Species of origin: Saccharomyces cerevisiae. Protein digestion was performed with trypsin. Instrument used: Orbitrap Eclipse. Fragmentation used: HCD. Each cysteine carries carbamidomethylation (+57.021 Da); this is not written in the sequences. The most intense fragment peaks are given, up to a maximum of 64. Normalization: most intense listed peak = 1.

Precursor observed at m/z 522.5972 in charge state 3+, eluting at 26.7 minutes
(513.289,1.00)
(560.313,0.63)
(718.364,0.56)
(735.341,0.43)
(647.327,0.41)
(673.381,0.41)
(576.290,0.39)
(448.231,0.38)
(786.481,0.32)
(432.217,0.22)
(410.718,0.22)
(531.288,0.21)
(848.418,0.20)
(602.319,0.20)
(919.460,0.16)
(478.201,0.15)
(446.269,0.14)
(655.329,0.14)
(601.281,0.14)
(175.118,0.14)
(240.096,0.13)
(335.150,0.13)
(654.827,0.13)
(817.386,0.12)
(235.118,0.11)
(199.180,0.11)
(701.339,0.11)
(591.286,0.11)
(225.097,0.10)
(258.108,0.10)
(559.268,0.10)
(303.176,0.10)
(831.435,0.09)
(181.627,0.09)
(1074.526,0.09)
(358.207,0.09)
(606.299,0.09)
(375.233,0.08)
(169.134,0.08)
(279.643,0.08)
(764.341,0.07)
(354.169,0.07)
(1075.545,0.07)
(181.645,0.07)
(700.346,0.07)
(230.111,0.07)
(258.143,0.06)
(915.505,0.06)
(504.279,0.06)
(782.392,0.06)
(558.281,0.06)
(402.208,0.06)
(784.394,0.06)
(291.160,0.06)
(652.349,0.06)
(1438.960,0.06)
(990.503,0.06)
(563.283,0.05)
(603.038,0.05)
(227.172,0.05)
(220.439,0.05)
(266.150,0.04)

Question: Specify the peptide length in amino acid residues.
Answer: 14 residues in total.

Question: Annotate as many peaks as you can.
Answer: 175.118 -> y(1) +R | 335.150 -> y(2) +C | 448.231 -> y(3) +I | 576.290 -> y(4) +Q | 647.327 -> y(5) +A | 718.364 -> y(6) +A | 831.435 -> y(7) +I | 1074.526 -> y(9) +NE | 654.827 -> y(11)++ +PH | 258.143 -> b(3) +SGL | 606.299 -> b(6) +PHN | 735.341 -> b(7) +E | 848.418 -> b(8) +I | 919.460 -> b(9) +A | 990.503 -> b(10) +A | 558.281 -> y(4)-H2O | 559.268 -> y(4)-NH3 | 701.339 -> y(6)-NH3 | 478.201 -> internal PHNE | 591.286 -> internal PHNEI | 655.329 -> y(11)++ 13C

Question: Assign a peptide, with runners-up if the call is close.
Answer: SGLPHNEIAAQICR - 99%

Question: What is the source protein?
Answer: V-type proton ATPase subunit B (VMA2, P16140), residues 176 to 189.

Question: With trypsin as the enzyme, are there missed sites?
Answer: No missed cleavages.